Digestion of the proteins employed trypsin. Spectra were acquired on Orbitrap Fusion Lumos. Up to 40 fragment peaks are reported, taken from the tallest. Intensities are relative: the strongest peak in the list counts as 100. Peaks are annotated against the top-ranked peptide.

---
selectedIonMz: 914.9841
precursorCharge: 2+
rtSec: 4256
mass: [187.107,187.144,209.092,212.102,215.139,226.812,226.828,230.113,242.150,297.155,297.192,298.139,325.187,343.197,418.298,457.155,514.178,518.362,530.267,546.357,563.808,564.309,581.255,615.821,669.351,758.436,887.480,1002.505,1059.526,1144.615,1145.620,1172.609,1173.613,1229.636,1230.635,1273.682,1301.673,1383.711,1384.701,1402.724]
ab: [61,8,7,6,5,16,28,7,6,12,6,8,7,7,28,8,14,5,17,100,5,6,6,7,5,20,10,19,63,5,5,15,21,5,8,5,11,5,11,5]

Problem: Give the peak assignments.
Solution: y2 = 187.107; internal-TL-CO = 187.144; internal-GAT-H2O = 212.102; internal-TL = 215.139; internal-GAT = 230.113; internal-LQ = 242.150; y3-H2O = 297.155; y3-NH3 = 298.139; internal-TLQ-H2O = 325.187; internal-TLQ = 343.197; b1 = 418.298; internal-PDED = 457.155; internal-PDEDG = 514.178; a2 = 518.362; b2 = 546.357; b4 = 758.436; b5 = 887.480; b6 = 1002.505; b7 = 1059.526; a8 = 1144.615; a8 isotope = 1145.620; b8 = 1172.609; b8 isotope = 1173.613; b9 = 1229.636; b9 isotope = 1230.635; b11-H2O = 1383.711; b11-NH3 = 1384.701

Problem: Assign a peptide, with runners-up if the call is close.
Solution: (+304.21)-LQPDEDGIGATLQPA
Confidence: confident

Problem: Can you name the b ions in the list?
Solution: b1, b2, b4, b5, b6, b7, b8 and b9.

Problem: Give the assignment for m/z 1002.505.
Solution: m/z 1002.505, ion b6, the first 6 residues (LQPDED), charge 1+.

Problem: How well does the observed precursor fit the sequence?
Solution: The theoretical m/z is 914.9842, which gives an error of -0.1 ppm.

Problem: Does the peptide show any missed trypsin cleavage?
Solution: Zero.